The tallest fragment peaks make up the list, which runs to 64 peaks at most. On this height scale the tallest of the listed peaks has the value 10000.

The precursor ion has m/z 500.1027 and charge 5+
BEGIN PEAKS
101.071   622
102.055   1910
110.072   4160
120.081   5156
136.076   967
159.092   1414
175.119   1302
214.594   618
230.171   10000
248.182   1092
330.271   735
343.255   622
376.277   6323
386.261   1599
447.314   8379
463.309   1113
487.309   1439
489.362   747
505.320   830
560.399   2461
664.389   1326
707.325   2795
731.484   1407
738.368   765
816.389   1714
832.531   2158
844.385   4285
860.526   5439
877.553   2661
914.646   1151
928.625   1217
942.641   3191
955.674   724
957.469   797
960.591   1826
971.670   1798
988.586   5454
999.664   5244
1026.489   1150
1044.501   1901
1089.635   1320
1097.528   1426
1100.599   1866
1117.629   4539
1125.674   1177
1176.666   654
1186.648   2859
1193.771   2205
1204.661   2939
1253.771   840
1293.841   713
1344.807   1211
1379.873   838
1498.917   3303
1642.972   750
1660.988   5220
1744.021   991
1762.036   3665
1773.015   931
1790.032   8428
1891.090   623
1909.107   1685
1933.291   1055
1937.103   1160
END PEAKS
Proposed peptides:
- (tmt)-K(tmt)GSEQESVK(tmt)EFLAK(tmt) (prob. 0.99)
Modified residues: a TMT 6/10/11-plex tag on the N-terminus, a TMT 6/10/11-plex tag on K1, a TMT 6/10/11-plex tag on K9 and a TMT 6/10/11-plex tag on K14
Molecular formula: C101[13C]16H194N22[15N]4O32
Theoretical neutral mass: 2495.4771 Da
Share of listed intensity explained: 62%
Bonds covered: 11 of 13
Protein's organism: Homo sapiens
Observed mass: 2495.477 Da
Marked peaks: 376.277 (y1) | 447.314 (y2) | 560.399 (y3) | 1193.771 (y6) | 1379.873 (y8) | 731.484 (b3) | 860.526 (b4) | 988.586 (b5) | 1117.629 (b6) | 1204.661 (b7) | 1660.988 (b9) | 1790.032 (b10) | 1937.103 (b11) | 1100.599 (b6-NH3) | 1186.648 (b7-H2O) | 1642.972 (b9-H2O) | 1773.015 (b10-NH3) | 832.531 (a4) | 960.591 (a5) | 1089.635 (a6) | 1176.666 (a7) | 1762.036 (a10) | 1909.107 (a11) | 487.309 (K(tmt)E internal) | 101.071 (immonium Q) | 102.055 (immonium E) | 120.081 (immonium F) | 230.171 (cleaved tag)

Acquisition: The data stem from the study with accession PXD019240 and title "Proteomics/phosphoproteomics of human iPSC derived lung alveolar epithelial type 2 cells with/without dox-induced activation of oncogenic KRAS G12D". Species of origin: Homo sapiens. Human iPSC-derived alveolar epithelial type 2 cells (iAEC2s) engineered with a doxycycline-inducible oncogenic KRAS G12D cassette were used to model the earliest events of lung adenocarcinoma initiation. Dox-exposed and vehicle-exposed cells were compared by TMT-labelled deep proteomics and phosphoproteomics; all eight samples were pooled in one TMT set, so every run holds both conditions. The sample: strain: iPSC line with NKX2-1 GFP and SFTPC tdTomato reporters; material: iPSC-derived alveolar epithelial type 2 cells; genotype: doxycycline-inducible KRAS G12D in AAVS1; extract: whole proteome; tmt mix: doxycycline vs vehicle. The protease here was trypsin. Acquisition instrument: Q Exactive HF-X. Processing: isotope clusters collapsed and converted to charge 1; other peaks left as measured.